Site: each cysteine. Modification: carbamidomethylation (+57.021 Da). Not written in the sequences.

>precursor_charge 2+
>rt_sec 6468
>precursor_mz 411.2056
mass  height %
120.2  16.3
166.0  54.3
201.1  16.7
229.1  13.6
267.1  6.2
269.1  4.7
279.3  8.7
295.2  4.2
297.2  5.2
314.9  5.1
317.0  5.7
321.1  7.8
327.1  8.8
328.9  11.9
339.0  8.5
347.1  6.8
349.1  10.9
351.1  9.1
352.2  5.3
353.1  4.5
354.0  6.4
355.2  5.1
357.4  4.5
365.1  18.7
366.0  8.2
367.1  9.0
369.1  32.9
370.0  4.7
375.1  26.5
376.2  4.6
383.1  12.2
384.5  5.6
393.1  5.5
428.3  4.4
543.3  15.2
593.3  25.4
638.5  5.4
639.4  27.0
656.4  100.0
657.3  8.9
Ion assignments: 120.2 Imm-F, 166.0 y(1), 201.1 a(2), 229.1 b(2), 279.3 y(2), 543.3 b(5), 593.3 y(5), 638.5 b(6)-H2O, 639.4 b(6)-NH3, 656.4 b(6), 657.3 b(6) M+1
Best hit: DIANELF
Confidence: 95%
Alternative assignments: none in contention
Theoretical neutral mass: 820.3967 Da | Bonds covered: 3 of 6 | Protein match: Uncharacterized protein PB24D3.07c (SPAPB24D3.07c, Q9C0Y7) | Protein positions: 85-91

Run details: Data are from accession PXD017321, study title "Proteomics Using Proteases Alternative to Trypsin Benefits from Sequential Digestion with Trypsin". The material is from Schizosaccharomyces pombe OY26. Spectra were recorded on LTQ Orbitrap Elite using CID fragmentation. Fragments were measured at unit resolution, so match them within 0.5 m/z.